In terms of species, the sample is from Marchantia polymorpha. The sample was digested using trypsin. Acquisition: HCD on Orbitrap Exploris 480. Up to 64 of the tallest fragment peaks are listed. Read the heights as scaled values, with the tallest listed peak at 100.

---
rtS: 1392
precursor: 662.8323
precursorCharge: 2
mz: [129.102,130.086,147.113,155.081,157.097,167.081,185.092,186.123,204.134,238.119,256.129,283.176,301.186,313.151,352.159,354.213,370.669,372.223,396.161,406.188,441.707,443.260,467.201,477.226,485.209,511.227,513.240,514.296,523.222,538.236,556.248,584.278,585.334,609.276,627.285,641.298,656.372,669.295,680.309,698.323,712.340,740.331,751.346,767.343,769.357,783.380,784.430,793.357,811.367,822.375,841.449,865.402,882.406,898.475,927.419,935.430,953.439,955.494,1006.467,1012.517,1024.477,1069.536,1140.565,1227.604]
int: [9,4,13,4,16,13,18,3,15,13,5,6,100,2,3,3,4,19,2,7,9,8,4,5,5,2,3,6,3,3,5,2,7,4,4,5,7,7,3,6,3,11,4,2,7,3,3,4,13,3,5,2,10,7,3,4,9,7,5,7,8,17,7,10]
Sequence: PSAGGGGGGAAAAAAPGK
Confidence: very high, 99%
Lower-ranked matches: none
Mods: none
Molecular formula: C54H89N19O20
Share of listed intensity explained: 82%
Protein: Signal recognition particle subunit SRP72 (Mp_3g01460, A0AAF6AWB6)
Position in protein: 11-28
Order not fixed by the main ion series: G9-A10
Peaks accounted for:
| m/z | ion |
|---|---|
| 129.102 | y1-H2O |
| 130.086 | y1-NH3 |
| 147.113 | y1 |
| 155.081 | internal PG |
| 157.097 | a2 |
| 167.081 | b2-H2O |
| 185.092 | b2 |
| 186.123 | y2-H2O |
| 204.134 | y2 |
| 238.119 | b3-H2O |
| 256.129 | b3 |
| 283.176 | y3-H2O |
| 301.186 | y3 |
| 313.151 | b4 |
| 352.159 | b5-H2O |
| 354.213 | y4-H2O |
| 372.223 | y4 |
| 443.260 | y5 |
| 514.296 | y6 |
| 523.222 | b8-H2O |
| 585.334 | y7 |
| 641.298 | a10 |
| 656.372 | y8 |
| 669.295 | b10 |
| 712.340 | a11 |
| 740.331 | b11 |
| 784.430 | y10 |
| 793.357 | b12-H2O |
| 811.367 | b12 |
| 841.449 | y11 |
| 882.406 | b13 |
| 898.475 | y12 |
| 935.430 | b14-H2O |
| 953.439 | b14 |
| 955.494 | y13 |
| 1006.467 | b15-H2O |
| 1012.517 | y14 |
| 1024.477 | b15 |
| 1069.536 | y15 |
| 1140.565 | y16 |
| 1227.604 | y17 |